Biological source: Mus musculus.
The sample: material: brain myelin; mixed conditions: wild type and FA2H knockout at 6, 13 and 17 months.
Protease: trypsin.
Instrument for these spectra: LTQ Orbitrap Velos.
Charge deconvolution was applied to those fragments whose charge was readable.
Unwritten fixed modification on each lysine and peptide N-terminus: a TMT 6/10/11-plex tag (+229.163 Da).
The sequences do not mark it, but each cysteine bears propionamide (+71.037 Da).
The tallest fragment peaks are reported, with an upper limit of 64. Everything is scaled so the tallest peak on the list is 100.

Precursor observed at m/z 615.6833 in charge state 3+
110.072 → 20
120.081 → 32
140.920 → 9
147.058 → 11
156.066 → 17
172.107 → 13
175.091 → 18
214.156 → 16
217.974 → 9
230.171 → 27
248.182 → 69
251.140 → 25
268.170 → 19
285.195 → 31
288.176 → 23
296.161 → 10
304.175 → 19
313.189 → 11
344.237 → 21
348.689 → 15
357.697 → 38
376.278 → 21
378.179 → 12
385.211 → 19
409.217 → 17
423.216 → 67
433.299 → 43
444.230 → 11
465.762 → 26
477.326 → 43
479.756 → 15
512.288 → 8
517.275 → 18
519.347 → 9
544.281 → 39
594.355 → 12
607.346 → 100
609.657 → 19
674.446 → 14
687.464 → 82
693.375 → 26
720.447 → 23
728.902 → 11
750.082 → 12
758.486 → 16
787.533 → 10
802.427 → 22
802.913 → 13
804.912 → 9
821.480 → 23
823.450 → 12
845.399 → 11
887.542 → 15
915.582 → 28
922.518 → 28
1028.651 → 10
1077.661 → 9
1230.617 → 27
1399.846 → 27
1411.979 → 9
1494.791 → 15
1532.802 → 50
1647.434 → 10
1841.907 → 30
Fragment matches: 110.072 imm(H), 230.171 whole tag, 344.237 y4++, 348.689 b4-H2O++, 357.697 b4++, 376.278 y1, 423.216 b5++, 477.326 y2, 479.756 b6++, 544.281 b7++, 594.355 p-CH4SO+++, 687.464 y4, 887.542 y6
Leading candidate: IHSM[Oxidation]MIEAPITK (0.95)
PTMs: oxidation on M4; Chemical formula: C76[13C]8H143N17[15N]2O22S2; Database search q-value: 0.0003; Precursor neutral mass: 1844.028 Da; Residues the ladder does not order: I1-M4, P9-I10